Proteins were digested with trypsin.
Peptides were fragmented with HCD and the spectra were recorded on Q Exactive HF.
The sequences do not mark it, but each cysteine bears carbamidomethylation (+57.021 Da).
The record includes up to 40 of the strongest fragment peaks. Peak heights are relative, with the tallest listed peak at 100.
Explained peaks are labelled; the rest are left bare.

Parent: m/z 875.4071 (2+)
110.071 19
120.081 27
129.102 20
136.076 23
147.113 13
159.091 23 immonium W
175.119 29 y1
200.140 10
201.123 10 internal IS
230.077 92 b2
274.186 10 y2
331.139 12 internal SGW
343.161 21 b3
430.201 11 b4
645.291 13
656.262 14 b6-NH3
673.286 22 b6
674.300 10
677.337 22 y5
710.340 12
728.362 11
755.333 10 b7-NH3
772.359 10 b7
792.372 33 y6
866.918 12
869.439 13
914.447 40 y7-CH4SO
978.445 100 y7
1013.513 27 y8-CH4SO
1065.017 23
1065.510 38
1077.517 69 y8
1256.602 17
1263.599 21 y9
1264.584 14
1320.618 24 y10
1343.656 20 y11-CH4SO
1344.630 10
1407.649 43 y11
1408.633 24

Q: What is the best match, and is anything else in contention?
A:
1. DNISGWVWDM[Oxidation]QQVR [99%]

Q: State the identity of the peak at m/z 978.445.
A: The identity of the m/z 978.445 peak is y7: the last 7 residues (WDMQQVR), charge 1+.